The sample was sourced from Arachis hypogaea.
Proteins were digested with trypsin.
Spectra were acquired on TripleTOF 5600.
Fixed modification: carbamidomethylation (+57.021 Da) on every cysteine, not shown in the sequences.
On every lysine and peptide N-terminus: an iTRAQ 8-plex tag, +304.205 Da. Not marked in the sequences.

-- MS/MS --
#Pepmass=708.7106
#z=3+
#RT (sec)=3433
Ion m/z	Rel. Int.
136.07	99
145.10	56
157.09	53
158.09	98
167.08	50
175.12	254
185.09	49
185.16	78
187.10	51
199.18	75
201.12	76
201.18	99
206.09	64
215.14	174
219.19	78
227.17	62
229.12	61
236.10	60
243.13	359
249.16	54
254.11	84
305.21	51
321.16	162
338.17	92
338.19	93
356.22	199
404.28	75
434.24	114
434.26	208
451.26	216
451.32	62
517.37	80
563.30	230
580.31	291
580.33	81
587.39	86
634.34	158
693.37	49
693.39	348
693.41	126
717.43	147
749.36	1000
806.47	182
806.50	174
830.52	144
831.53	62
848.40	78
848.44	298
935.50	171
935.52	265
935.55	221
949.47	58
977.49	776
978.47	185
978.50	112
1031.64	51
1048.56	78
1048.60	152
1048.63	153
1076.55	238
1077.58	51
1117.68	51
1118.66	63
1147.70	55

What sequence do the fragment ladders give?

The uncharged mass of the precursor at m/z 708.7106 (3+) is 2123.110 Da.

We read the y series from the C-terminus, starting from water plus a proton (19.018):
y1 175.12: +156.10 = R
y2 338.19: +163.07 = Y
y3 451.26: +113.07 = L/I
y4 580.31: +129.05 = E
y5 693.39: +113.08 = L/I
y6 806.47: +113.08 = L/I
y7 935.52: +129.05 = E
y8 1048.60: +113.08 = L/I
The last y ion falls 1075.52 short of MH+, which corresponds to unidentified residues

b fragments, read from the N-terminus, starting with one proton (1.007):
b1 434.26: +433.25 = E with the terminal +304.21
b2 563.30: +129.04 = E
b3 634.34: +71.04 = A
b4 749.36: +115.02 = D
b5 848.44: +99.08 = V
b6 977.49: +129.05 = E
b7 1076.55: +99.06 = V

We match the spectrum to EEADVEVLEILELYR, calculated mass 2123.130 Da. Note that the steps do not separate L from I.

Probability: 99%
Matched peaks:
mz,ion
136.07,immonium Y
158.09,y1-NH3
175.12,y1
215.14,internal LE-CO
243.13,internal LE
321.16,y2-NH3
338.19,y2
356.22,internal LEI
434.24,y3-NH3
434.26,b1
451.26,y3
563.30,b2
580.31,y4
634.34,b3
693.39,y5
749.36,b4
806.47,y6
848.44,b5
935.52,y7
977.49,b6
1048.60,y8
1076.55,b7
1147.70,y9